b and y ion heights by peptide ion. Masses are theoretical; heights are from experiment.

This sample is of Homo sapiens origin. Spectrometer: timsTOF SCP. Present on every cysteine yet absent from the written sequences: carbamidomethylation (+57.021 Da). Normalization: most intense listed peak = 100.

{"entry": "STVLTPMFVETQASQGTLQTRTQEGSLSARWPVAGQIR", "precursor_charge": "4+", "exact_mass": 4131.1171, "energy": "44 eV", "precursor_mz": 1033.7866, "msms": [[288.155, 83, "b3"], [401.239, 86, "b4"], [502.287, 75, "b5"], [577.333, 100, "y10 2+"], [599.340, 28, "b6"], [643.389, 70, "y6"], [740.441, 27, "y7"], [813.939, 55, "y15 2+"], [877.449, 62, "b8"]]}

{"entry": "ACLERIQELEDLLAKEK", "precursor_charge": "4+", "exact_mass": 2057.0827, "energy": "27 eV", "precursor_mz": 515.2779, "msms": [[276.155, 75, "y2"], [404.250, 61, "y3"], [473.266, 45, "y8 2+"], [475.287, 60, "y4"], [588.372, 27, "y5"], [630.303, 100, "b5"], [658.359, 39, "y11 2+"], [792.951, 57, "y13 2+"], [816.483, 63, "y7"], [945.525, 39, "y8"]]}

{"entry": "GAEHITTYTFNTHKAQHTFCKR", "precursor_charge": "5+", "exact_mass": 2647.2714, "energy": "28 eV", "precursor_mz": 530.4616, "msms": [[303.214, 45, "y2"], [395.167, 60, "b4"], [424.713, 53, "y6 2+"], [463.245, 50, "y3"], [508.251, 95, "b5"], [524.261, 63, "y8 2+"], [588.309, 100, "y9 2+"], [609.299, 54, "b6"], [610.313, 65, "y4"], [656.838, 63, "y10 2+"], [707.362, 10, "y11 2+"], [710.347, 51, "b7"], [711.361, 55, "y5"], [764.383, 51, "y12 2+"], [848.420, 44, "y6"], [873.410, 22, "b8"], [888.442, 49, "y14 2+"]]}

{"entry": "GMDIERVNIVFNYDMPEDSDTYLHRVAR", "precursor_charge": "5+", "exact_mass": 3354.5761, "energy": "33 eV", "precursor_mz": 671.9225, "msms": [[304.096, 15, "b3"], [345.224, 7, "y3"], [376.238, 13, "y6 2+"], [401.200, 11, "b7 2+"], [417.180, 1, "b4"], [457.770, 8, "y7 2+"], [458.221, 9, "b8 2+"], [501.326, 13, "y4"], [508.293, 39, "y8 2+"], [514.763, 26, "b9 2+"], [546.223, 7, "b5"], [564.298, 12, "b10 2+"], [565.807, 7, "y9 2+"], [609.323, 27, "y10 2+"], [637.832, 4, "b11 2+"], [638.385, 2, "y5"], [666.836, 33, "y11 2+"], [702.324, 7, "b6"], [731.358, 23, "y12 2+"], [751.469, 7, "y6"], [776.385, 9, "b13 2+"], [779.884, 100, "y13 2+"], [801.392, 3, "b7"], [845.404, 8, "y14 2+"], [902.918, 10, "y15 2+"], [914.532, 3, "y7"], [915.435, 11, "b8"], [984.449, 6, "y16 2+"], [1015.580, 2, "y8"], [1028.519, 5, "b9"], [1041.471, 6, "y17 2+"], [1127.588, 11, "b10"], [1130.607, 3, "y9"], [1388.699, 2, "b12"]]}

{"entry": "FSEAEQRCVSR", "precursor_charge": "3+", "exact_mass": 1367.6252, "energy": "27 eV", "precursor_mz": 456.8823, "msms": [[262.151, 39, "y2"], [339.179, 38, "y5 2+"], [361.219, 30, "y3"], [403.208, 24, "y6 2+"], [503.248, 61, "y8 2+"], [521.250, 34, "y4"], [567.770, 58, "y9 2+"], [611.286, 100, "y10 2+"]]}